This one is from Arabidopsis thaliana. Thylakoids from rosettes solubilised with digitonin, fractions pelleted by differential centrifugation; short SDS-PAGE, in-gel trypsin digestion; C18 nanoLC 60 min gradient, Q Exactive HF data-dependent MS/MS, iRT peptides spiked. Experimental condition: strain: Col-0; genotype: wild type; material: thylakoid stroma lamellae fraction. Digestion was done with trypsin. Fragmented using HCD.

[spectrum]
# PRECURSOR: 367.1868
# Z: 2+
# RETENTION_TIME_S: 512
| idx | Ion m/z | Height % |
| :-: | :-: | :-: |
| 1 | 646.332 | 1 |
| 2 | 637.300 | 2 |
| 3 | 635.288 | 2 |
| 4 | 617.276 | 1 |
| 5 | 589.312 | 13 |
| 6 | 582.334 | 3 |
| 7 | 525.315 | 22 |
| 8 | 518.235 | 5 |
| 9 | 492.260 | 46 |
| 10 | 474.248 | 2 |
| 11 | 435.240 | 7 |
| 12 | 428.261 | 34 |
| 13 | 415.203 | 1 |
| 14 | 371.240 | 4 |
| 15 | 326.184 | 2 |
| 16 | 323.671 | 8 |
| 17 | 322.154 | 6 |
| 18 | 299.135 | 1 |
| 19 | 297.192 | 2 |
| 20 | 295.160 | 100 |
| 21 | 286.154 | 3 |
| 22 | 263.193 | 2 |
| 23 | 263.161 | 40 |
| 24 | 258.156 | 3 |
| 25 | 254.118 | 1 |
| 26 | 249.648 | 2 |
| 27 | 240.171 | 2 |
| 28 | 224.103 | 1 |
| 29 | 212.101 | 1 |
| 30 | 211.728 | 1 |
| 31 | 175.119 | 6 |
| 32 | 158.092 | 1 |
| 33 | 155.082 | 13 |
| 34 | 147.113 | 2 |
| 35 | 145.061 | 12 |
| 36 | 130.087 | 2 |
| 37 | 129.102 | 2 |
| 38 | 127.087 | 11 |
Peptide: SGPGIM(ox)R
Confidence: near certain
Matched intensity: 92%
Backbone bonds with an ion: 6 of 6
Precursor neutral mass: 732.359 Da
Order not fixed by the main ion series: none
Assignments:
* 175.119 = y1
* 322.154 = y2
* 435.240 = y3
* 492.260 = y4
* 589.312 = y5
* 295.160 = y5^2
* 646.332 = y6
* 323.671 = y6^2
* 145.061 = b2
* 299.135 = b4
* 158.092 = y1-17
* 258.156 = y2-64
* 371.240 = y3-64
* 428.261 = y4-64
* 474.248 = y4-18
* 525.315 = y5-64
* 263.161 = y5-64^2
* 582.334 = y6-64
* 224.103 = b3-18
* 127.087 = GP-28 internal
* 155.082 = GP internal
* 212.101 = GPG internal
* 415.203 = PGIM(ox) internal